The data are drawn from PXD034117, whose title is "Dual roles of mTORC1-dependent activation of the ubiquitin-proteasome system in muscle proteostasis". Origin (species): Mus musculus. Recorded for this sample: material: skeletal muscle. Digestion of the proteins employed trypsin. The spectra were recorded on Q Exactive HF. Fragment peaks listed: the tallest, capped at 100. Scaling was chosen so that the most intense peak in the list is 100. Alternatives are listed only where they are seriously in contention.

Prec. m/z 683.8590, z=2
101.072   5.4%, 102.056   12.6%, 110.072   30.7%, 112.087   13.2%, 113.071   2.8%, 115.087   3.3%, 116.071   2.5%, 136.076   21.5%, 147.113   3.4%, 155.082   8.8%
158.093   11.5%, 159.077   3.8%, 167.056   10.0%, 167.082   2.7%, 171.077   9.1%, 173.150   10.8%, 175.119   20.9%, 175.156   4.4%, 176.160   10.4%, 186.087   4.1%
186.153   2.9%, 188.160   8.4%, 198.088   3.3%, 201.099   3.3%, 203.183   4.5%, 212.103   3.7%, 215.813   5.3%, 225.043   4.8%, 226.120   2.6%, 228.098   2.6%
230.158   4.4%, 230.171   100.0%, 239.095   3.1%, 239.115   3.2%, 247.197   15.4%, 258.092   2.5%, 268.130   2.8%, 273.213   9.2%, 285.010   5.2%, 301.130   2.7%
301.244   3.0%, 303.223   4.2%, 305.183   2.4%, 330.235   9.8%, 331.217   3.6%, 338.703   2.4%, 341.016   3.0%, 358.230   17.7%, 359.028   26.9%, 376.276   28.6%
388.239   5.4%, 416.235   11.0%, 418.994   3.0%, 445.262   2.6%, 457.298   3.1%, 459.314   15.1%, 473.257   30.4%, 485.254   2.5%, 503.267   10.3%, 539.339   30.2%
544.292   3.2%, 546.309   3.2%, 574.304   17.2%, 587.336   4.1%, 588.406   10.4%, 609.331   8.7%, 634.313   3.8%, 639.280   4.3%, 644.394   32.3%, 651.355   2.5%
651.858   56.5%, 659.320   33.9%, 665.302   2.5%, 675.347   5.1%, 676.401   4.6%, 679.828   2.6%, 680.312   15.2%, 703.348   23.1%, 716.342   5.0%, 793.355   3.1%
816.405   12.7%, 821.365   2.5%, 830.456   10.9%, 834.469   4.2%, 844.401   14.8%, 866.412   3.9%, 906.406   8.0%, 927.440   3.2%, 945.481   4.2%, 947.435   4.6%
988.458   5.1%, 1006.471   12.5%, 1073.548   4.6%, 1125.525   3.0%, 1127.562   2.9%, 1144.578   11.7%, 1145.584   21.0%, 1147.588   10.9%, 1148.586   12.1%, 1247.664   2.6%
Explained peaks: 376.276: y1, 358.230: b1, 473.257: b2, 544.292: b3, 659.320: b4, 716.342: b5, 844.401: b6, 459.314: y2-CH4SO, 644.394: y4-CH4SO, 830.456: y6-CH4SO, 945.481: y7-CH4SO, 927.440: b7-CH4SO, 330.235: a1, 445.262: a2, 816.405: a6, 651.858: parent-CH4SO++, 675.347: parent-NH3++, 101.072: Q immonium, 230.171: whole tag
Candidates:
1. [TMT6plex]-QDADGQM[Oxidation]K[TMT6plex] (almost certain)
Modified residues: a TMT 6/10/11-plex tag on the N-terminus, oxidation on M7 and a TMT 6/10/11-plex tag on K8
Chemical formula: C50[13C]8H97N13[15N]2O20S
Mass error: +5.1 ppm
Cleavages seen: 7 of 7
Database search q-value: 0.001
Organism: Mus musculus